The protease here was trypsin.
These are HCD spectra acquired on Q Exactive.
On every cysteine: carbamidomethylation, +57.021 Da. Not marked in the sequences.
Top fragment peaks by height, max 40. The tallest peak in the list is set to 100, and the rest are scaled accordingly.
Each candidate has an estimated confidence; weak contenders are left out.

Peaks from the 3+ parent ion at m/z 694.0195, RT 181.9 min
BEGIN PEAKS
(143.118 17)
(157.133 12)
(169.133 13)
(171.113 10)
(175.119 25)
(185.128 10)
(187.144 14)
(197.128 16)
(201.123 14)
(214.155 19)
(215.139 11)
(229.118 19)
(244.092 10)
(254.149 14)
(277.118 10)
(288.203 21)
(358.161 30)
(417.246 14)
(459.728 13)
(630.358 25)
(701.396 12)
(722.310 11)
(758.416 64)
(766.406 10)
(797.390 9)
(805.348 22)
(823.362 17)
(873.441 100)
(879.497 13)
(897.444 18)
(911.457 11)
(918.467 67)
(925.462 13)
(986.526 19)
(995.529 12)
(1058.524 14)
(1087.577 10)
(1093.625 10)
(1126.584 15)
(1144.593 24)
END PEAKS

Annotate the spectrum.
143.118 is int IG-CO | 157.133 is int AL-CO | 171.113 is int IG | 175.119 is y1 | 185.128 is int AL | 187.144 is int LT-CO | 197.128 is int LT-H2O | 201.123 is int LD-CO | 215.139 is int LT | 229.118 is int LD | 244.092 is int N[Deamidated]GA | 288.203 is y2 | 417.246 is y3 | 630.358 is y5 | 701.396 is y6 | 722.310 is b7 | 758.416 is y7 | 805.348 is b8-H2O | 823.362 is b8 | 873.441 is y8 | 986.526 is y9 | 1087.577 is y10 | 1126.584 is y11-H2O | 1144.593 is y11

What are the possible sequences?
FAM[Oxidation]N[Deamidated]GALTIGTLDGANVEIR
Chance of being right: 90%

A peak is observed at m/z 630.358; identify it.
m/z 630.358 represents y5, namely the last 5 residues (NVEIR), charge 1+.

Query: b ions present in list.
b7 and b8.

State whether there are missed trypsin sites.
It has none.

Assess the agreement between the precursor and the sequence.
The calculated m/z is 694.0175, so the error is +2.9 ppm.